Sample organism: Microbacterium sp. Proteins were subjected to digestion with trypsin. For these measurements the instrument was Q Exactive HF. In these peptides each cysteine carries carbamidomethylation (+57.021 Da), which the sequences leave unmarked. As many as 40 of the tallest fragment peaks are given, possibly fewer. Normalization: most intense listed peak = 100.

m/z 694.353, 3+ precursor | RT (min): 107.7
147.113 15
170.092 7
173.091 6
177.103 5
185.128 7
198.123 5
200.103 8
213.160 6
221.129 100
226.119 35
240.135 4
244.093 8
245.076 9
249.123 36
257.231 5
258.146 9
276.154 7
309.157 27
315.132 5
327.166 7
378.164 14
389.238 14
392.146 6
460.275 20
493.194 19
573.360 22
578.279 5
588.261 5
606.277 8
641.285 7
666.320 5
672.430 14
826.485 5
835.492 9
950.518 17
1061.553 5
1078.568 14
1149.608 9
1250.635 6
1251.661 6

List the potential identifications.
TFEDLPQTAQDYVLALEK
P(correct): 0.99
Alternative assignments: none close

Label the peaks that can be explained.
a2 = 221.129; b2 = 249.123; int. PQ = 226.119; int. PQT-H2O = 309.157; y5 = 573.360; y4 = 460.275; b4 = 493.194; y8 = 950.518; y1 = 147.113; y3 = 389.238; y6 = 672.430; y9 = 1078.568; b3 = 378.164; y2-H2O = 258.146; y10 = 1149.608; y7 = 835.492; int. ED = 245.076; b5 = 606.277; int. QD = 244.093; int. AQ = 200.103; y2 = 276.154; int. PQT = 327.166; int. LA = 185.128; int. PQTAQD = 641.285; int. TA = 173.091; int. VL = 213.160; int. FED = 392.146; int. AQD = 315.132; int. PQ-CO = 198.123; b5-H2O = 588.261; y9-NH3 = 1061.553; a5 = 578.279

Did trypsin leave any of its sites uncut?
Missed sites: 0.

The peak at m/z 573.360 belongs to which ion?
The annotation at m/z 573.360 is y5, which stands for the last 5 residues (LALEK), charge 1+.

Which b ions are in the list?
b2, b3, b4 and b5.

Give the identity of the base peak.
m/z 221.129 is identified as a2, representing the first 2 residues (TF), charge 1+, minus CO.